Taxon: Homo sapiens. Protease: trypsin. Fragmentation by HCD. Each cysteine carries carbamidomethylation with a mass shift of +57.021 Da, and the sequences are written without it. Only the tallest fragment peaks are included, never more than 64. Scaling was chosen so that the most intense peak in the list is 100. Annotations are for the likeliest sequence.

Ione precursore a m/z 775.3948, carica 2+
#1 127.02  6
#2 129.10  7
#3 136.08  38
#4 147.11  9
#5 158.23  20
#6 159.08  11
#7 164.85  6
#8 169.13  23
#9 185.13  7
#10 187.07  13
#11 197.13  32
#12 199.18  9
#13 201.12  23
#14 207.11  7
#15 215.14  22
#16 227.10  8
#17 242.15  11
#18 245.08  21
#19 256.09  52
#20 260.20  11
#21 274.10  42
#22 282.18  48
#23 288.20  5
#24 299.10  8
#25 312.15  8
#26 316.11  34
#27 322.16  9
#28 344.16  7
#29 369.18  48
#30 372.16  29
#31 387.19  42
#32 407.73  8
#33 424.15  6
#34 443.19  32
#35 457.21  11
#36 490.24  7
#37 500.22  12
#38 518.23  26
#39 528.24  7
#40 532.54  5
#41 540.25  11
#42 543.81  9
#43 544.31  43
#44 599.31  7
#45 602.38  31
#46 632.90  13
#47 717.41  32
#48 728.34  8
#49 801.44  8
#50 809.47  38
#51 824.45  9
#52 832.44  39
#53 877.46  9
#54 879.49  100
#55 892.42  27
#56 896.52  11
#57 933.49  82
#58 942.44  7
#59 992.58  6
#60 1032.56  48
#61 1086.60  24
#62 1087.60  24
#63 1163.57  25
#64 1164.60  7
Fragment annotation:
y1: 147.11
y2: 260.20
y6: 602.38
y7: 717.41
y8: 832.44
y9: 933.49
y10: 1032.56
b2: 187.07
b3: 274.10
b4: 387.19
b5: 518.23
y1-H2O: 129.10
b3-H2O: 256.09
b4-H2O: 369.18
b5-H2O: 500.22
a2: 159.08
a5: 490.24
Peptide call: DASLMVTN[+0.9840]DGATILK (99%)
PTMs: deamidation on N8 | Molecular formula: C65H112N16O25S | From protein: T-complex protein 1 subunit beta (CCT2, P78371) | Protein positions: 58-72 | Protein's organism: Homo sapiens | Measured neutral mass: 1548.775 Da